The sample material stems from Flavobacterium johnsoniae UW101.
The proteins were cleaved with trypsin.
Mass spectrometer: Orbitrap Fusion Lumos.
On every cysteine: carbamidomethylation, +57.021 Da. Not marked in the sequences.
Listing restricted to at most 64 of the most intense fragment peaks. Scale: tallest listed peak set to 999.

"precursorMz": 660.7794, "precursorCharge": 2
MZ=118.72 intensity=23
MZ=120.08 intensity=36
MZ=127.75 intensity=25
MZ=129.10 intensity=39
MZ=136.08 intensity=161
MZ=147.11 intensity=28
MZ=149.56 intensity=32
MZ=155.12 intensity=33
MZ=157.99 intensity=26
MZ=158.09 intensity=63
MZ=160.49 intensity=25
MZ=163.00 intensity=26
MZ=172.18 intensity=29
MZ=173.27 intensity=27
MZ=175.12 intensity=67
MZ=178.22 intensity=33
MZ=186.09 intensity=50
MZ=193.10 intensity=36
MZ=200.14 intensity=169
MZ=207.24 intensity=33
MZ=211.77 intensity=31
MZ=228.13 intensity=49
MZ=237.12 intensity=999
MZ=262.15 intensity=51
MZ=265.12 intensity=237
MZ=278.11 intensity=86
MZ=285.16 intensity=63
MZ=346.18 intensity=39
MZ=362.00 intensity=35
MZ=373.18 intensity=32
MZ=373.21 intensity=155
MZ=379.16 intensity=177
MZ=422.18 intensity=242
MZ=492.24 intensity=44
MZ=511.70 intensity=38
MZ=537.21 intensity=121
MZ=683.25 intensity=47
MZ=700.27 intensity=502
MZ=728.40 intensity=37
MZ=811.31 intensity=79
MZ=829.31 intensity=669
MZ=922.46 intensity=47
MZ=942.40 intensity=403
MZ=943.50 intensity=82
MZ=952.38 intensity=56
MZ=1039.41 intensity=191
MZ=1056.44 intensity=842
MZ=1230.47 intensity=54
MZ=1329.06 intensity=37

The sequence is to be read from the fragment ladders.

The precursor appears at m/z 660.7794 with charge 2+; its neutral mass is 1319.544 Da.

Start at 19.018 (water plus a proton) and follow the y series from the C-terminus:
y1 175.12: +156.10 = R
y2 262.15: +87.03 = S
y3 422.18: +160.03 = C(+57.02)
y4 537.21: +115.03 = D
y5 700.27: +163.06 = Y
y6 829.31: +129.04 = E
y7 942.40: +113.09 = L/I
y8 1056.44: +114.04 = N
How far from the last y ion to MH+? 264.11 = maybe T + Y; order not shown

b ions in order from the N-terminus, measured from a proton (1.007):
b2 265.12: +264.11 = maybe T + Y; order not shown
b3 379.16: +114.04 = N
b4 492.24: +113.08 = L/I

Sequence with mass gaps: {264.11}NLEYDCSR. Read L as L or I.

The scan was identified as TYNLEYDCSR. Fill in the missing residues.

- TY: calculated 264.111, observed 264.11
The peptide's calculated mass is 1319.545 Da.

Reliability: 0.99
Interpreted peaks: 136.08 is imm. Y, 158.09 is y1-NH3, 175.12 is y1, 200.14 is internal-NL-CO, 228.13 is internal-NL, 237.12 is a2, 262.15 is y2, 265.12 is b2, 278.11 is internal-YN, 379.16 is b3, 422.18 is y3, 492.24 is b4, 537.21 is y4, 683.25 is y5-NH3, 700.27 is y5, 811.31 is y6-H2O, 829.31 is y6, 942.40 is y7, 1039.41 is y8-NH3, 1056.44 is y8